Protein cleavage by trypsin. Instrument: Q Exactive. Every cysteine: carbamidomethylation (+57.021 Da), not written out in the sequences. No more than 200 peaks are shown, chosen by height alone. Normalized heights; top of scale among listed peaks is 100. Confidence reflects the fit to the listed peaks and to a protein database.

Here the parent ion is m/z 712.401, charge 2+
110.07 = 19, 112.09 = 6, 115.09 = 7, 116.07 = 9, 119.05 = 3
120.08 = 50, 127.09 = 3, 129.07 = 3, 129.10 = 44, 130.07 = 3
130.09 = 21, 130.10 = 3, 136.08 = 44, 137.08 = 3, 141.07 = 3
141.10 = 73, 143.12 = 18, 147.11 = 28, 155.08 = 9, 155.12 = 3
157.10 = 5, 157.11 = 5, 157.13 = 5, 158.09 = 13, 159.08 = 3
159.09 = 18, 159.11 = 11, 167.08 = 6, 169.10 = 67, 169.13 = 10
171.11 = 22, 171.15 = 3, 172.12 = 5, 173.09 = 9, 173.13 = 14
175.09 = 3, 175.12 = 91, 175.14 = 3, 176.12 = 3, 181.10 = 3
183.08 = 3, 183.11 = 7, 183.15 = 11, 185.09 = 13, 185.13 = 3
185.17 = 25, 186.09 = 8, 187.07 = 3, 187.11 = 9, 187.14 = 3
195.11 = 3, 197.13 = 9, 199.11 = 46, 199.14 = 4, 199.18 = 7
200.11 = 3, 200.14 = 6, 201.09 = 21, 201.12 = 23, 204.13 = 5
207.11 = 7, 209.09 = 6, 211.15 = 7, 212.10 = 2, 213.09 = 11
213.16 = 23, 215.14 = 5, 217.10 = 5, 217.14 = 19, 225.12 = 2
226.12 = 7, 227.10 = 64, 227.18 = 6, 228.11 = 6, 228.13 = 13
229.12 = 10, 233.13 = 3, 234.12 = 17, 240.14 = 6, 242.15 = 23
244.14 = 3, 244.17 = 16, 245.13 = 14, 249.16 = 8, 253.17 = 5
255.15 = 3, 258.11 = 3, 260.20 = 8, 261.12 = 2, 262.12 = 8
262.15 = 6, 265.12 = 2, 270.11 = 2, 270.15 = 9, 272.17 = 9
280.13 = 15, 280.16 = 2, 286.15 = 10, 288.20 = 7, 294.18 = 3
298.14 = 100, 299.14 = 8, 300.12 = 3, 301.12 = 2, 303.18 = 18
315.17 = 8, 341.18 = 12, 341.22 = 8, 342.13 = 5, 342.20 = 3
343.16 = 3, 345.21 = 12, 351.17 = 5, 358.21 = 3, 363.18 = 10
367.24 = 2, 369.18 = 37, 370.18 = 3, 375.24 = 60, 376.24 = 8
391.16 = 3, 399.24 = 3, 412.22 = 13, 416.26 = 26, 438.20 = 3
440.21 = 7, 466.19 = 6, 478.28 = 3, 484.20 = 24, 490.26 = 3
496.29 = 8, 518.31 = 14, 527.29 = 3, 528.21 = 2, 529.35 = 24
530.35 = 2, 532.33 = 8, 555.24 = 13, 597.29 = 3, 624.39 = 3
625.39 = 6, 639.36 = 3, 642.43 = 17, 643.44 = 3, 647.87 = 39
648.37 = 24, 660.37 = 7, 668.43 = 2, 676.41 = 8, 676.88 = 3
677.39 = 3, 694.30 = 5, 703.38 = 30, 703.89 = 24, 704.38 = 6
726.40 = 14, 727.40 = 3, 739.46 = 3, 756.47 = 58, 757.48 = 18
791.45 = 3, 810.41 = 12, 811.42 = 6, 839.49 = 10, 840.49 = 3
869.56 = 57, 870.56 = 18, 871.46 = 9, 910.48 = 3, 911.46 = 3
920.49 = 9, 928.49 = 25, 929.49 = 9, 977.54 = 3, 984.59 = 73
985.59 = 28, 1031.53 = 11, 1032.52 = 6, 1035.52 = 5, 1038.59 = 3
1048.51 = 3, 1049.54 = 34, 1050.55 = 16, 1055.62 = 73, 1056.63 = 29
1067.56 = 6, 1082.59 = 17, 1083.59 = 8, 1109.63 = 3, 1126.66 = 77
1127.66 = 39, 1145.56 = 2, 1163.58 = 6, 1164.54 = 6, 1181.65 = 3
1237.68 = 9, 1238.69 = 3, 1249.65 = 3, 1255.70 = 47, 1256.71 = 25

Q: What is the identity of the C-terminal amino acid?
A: That is arginine (R).

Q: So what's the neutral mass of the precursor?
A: Multiplying (m/z − 1.00728) by 2 gives a neutral mass of 1422.787 Da.

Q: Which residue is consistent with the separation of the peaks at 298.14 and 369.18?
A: The separation is 71.04, consistent with alanine (A) at residue mass 71.04.

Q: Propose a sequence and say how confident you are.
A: APEAADINLLLQR [99%]

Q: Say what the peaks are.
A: imm. R-NH3 = 112.09, a2 = 141.10, y1-H2O = 157.11, y1-NH3 = 158.09, int(AD-CO) = 159.08, b2 = 169.10, int(EA-CO) = 173.09, y1 = 175.12, y1 13C = 176.12, int(EA-H2O) = 183.08, int(AD) = 187.07, int(PE-CO) = 199.11, int(LL-CO) = 199.18, int(PE-CO) 13C = 200.11, int(IN-CO) = 200.14, int(EA) = 201.09, int(DI-CO) = 201.12, int(PE-H2O) = 209.09, int(PE) = 227.10, int(LL) = 227.18, int(PE) 13C = 228.11, int(IN) = 228.13, int(DI) = 229.12, int(LQ) = 242.15, int(AAD) = 258.11, a3 = 270.15, b3-H2O = 280.13, y2-NH3 = 286.15, b3 = 298.14, b3 13C = 299.14, y2 = 303.18, a4 = 341.18, int(INL) = 341.22, int(DIN) = 343.16, b4-H2O = 351.17, b4 = 369.18, b4 13C = 370.18, y3-NH3 = 399.24, a5 = 412.22, y3 = 416.26, b5 = 440.21, int(PEAAD) = 484.20, y4 = 529.35, y4 13C = 530.35, b6 = 555.24, int(PEAADI) = 597.29, y5 = 642.43, y5 13C = 643.44, y12++ = 676.88, y12++ 13C = 677.39, y6 = 756.47, y6 13C = 757.48, y7 = 869.56, y7 13C = 870.56, y8 = 984.59, y8 13C = 985.59, y9-NH3 = 1038.59, y9 = 1055.62, y9 13C = 1056.63, y10-NH3 = 1109.63, y10 = 1126.66, y10 13C = 1127.66, y11-H2O = 1237.68, y11-H2O 13C = 1238.69, y11 = 1255.70, y11 13C = 1256.71

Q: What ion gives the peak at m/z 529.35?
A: m/z 529.35 is labelled y4, which refers to the last 4 residues (LLQR), charge 1+.

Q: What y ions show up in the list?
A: y1, y2, y3, y4, y5, y6, y7, y8, y9, y10, y11 and y12.